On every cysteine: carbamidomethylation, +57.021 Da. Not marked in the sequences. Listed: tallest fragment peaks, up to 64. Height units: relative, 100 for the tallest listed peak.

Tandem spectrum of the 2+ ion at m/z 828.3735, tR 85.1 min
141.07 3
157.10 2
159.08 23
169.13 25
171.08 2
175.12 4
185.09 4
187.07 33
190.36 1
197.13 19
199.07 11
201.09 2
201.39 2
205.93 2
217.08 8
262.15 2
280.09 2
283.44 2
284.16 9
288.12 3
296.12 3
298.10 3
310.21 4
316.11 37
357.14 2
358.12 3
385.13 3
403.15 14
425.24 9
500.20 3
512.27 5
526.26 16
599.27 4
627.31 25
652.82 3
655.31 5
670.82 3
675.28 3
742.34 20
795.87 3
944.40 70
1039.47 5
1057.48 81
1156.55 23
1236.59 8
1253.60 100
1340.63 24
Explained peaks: 175.12: y1, 262.15: y2, 526.26: y4, 655.31: y5, 742.34: y6, 944.40: y8, 1057.48: y9, 1156.55: y10, 1253.60: y11, 627.31: y11 2+, 1340.63: y12, 670.82: y12 2+, 187.07: b2, 316.11: b3, 403.15: b4, 500.20: b5, 599.27: b6, 1039.47: y9-H2O, 1236.59: y11-NH3, 298.10: b3-H2O, 385.13: b4-H2O, 159.08: a2, 288.12: a3, 157.10: int SP-CO, 169.13: int PV-CO, 185.09: int SP, 197.13: int PV, 199.07: int ES-H2O, 201.09: int AE, 217.08: int ES, 284.16: int SPV, 310.21: int PVL, 425.24: int PVLD, 512.27: int PVLDS
Best candidate: DAESPVLDSSETYSR (near certain, 99%)
Modified residues: none
Monoisotopic mass: 1654.7322 Da
Mass error: +0.1 ppm
Protein match: Outer membrane receptor for transport of vitamin B12, E colicins, and bacteriophage BF23 (btuB, Q6MHH3)
Position in protein: 190-204
Observed mass: 1654.732 Da
Residues whose order the peaks leave open: D1-A2, D8-S9, T12-Y13

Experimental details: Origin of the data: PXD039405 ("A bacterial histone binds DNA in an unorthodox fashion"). Recorded for this sample: organism: Bdellovibrio bacteriovorus; material: cells; extract: whole cell extract; method: Q Exactive, HCD, 120 min gradient. The peptides result from digestion with trypsin. Frag. method: HCD.